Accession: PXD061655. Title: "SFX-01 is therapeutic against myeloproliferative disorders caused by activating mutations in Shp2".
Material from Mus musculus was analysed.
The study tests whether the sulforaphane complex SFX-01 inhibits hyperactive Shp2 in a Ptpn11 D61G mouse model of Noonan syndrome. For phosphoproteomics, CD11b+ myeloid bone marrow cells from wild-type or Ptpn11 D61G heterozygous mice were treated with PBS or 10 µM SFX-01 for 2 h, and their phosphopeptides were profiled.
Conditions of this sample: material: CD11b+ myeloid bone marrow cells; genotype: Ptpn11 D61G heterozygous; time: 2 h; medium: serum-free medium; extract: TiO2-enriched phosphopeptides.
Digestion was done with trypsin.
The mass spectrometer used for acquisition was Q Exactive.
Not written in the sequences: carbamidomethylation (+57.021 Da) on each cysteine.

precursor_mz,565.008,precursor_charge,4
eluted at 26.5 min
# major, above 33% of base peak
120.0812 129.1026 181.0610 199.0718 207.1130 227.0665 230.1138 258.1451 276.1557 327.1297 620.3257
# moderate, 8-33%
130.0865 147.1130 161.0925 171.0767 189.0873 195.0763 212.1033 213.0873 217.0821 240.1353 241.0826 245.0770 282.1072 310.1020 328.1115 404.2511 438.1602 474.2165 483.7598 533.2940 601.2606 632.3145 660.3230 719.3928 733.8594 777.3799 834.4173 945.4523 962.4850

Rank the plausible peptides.
  EDTQETSFNDKQDVSEKEK (99%)

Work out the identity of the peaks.
147.1130 y1 +K, 276.1557 y2 +E, 404.2511 y3 +K, 533.2940 y4 +E, 620.3257 y5 +S, 719.3928 y6 +V, 834.4173 y7 +D, 962.4850 y8 +Q, 660.3230 y11^2+ +NDK, 733.8594 y12^2+ +F, 777.3799 y13^2+ +S, 245.0770 b2 +ED, 129.1026 y1-H2O, 130.0865 y1-NH3, 258.1451 y2-H2O, 945.4523 y8-NH3, 227.0665 b2-H2O, 328.1115 b3-H2O, 217.0821 a2, 161.0925 internal TS-CO, 171.0767 internal TS-H2O, 189.0873 internal TS, 212.1033 internal TQ-H2O, 230.1138 internal TQ, 474.2165 internal SEKE, 120.0812 imm. F

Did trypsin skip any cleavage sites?
Uncut after K11 and K17; total 2.

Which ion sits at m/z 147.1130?
The peak at m/z 147.1130 is y1: the last residue (K), charge 1+.